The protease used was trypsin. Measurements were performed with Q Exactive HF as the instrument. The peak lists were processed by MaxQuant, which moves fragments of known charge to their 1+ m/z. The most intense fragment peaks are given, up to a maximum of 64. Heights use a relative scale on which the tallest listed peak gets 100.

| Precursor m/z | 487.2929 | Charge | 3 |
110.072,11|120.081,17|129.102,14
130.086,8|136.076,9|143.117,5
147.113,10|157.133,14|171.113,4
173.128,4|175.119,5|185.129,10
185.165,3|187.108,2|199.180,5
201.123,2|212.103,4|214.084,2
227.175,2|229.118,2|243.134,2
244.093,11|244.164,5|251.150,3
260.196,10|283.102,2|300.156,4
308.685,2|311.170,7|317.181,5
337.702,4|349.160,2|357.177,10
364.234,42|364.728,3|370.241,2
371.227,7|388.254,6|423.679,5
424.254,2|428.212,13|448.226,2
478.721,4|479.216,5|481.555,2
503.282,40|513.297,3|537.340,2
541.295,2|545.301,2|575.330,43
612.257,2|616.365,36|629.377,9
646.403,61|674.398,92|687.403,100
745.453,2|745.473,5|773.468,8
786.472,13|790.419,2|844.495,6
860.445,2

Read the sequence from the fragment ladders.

Converting the precursor at m/z 487.2929 (3+) to neutral mass gives 1458.857 Da.

y series (read from the C-terminus; start 19.018, water plus a proton):
y1 147.113: +128.095 = K
y2 260.196: +113.083 = L/I
y3 388.254: +128.058 = Q
y4 503.282: +115.028 = D
y5 616.365: +113.083 = L/I
y6 687.403: +71.038 = A
y7 786.472: +99.069 = V
End of the y ladder to MH+: 673.39 = an open gap

With a proton (1.007) as the starting point, the b ladder from the N-terminus reads:
b2 227.175: +226.168 = possibly L/I + L/I
b3 364.234: +137.059 = H
b5 575.330: +211.096 = possibly N + P
b6 674.398: +99.068 = V
b7 773.468: +99.070 = V
b8 844.495: +71.027 = A

That gives <226.168>H<211.096>VVALDQLK; these steps do not settle the rest. L = Leu or Ile.

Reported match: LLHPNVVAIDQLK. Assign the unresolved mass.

226.168: LL, 226.168 by calculation
211.096: PN, 211.096 by calculation
Whole peptide: calculated 1458.856 Da, measured 1458.857.

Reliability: high, 99%
Identified fragments: 147.113 [y1], 260.196 [y2], 388.254 [y3], 503.282 [y4], 616.365 [y5], 308.685 [y5++], 687.403 [y6], 786.472 [y7], 227.175 [b2], 364.234 [b3], 575.330 [b5], 674.398 [b6], 337.702 [b6++], 773.468 [b7], 844.495 [b8], 129.102 [y1-H2O], 130.086 [y1-NH3], 370.241 [y3-H2O], 371.227 [y3-NH3], 199.180 [a2], 646.403 [a6], 745.473 [a7], 143.117 [int. VA-CO], 157.133 [int. AI-CO], 171.113 [int. VA], 185.129 [int. AI], 201.123 [int. ID-CO], 212.103 [int. PN], 229.118 [int. ID], 244.093 [int. DQ], 251.150 [int. LH], 300.156 [int. AID], 311.170 [int. PNV], 349.160 [int. HPN], 357.177 [int. IDQ], 428.212 [int. AIDQ], 448.226 [int. HPNV], 110.072 [imm(H)]